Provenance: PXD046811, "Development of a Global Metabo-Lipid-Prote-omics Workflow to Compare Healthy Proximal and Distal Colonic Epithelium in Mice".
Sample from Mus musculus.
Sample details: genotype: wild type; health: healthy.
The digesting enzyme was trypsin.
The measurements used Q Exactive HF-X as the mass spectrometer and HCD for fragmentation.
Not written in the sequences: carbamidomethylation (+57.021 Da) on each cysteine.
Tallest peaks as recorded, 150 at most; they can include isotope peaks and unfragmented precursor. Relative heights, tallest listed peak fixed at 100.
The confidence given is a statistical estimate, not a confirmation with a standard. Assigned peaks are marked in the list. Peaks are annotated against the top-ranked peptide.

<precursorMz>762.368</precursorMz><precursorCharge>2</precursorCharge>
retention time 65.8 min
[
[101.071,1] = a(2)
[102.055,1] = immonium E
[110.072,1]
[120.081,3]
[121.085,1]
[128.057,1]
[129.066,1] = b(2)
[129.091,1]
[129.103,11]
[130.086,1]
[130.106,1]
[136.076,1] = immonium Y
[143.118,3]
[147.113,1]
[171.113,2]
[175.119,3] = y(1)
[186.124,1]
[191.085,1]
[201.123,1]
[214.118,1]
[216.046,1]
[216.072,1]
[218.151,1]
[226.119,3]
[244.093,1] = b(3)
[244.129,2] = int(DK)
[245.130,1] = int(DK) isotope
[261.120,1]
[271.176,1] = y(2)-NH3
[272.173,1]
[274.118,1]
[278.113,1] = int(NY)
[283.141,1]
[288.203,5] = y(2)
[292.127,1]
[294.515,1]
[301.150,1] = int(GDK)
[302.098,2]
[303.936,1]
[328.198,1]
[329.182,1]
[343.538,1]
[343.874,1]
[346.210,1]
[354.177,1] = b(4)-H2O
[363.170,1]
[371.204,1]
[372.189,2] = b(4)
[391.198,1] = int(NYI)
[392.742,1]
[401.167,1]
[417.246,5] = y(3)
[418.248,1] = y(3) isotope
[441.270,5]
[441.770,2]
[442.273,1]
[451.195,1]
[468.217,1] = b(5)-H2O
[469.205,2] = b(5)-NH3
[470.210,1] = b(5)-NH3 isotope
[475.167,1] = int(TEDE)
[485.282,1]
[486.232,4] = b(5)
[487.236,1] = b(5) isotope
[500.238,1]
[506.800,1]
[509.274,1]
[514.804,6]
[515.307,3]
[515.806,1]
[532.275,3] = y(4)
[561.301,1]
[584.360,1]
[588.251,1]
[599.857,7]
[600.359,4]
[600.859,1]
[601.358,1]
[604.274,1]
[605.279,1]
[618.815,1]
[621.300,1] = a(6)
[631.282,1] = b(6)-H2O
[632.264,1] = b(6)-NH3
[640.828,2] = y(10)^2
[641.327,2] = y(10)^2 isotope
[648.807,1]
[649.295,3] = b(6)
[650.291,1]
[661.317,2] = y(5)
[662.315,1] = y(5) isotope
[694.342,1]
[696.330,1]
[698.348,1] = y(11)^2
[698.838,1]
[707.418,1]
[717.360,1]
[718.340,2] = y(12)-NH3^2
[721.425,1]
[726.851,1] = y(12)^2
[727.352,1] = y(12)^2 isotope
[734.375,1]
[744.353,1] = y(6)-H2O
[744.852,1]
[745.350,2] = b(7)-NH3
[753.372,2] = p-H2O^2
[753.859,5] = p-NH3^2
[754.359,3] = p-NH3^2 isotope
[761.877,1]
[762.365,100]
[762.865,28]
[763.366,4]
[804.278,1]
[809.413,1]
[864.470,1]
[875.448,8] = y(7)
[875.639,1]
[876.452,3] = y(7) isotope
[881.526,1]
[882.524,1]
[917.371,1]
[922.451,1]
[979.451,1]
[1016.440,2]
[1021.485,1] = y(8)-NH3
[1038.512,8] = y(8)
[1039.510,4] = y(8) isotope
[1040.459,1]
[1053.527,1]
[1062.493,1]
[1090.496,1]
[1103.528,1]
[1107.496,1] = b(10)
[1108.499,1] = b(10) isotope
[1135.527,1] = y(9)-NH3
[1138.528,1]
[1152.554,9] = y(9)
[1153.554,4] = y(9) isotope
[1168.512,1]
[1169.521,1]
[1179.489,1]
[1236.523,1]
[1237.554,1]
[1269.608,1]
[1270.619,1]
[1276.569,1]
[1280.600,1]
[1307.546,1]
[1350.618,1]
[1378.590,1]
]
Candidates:
1. AGDKNYITEDELR, very strong, 99%
Modified residues: none
Formula: C64H102N18O25
Species: Mus musculus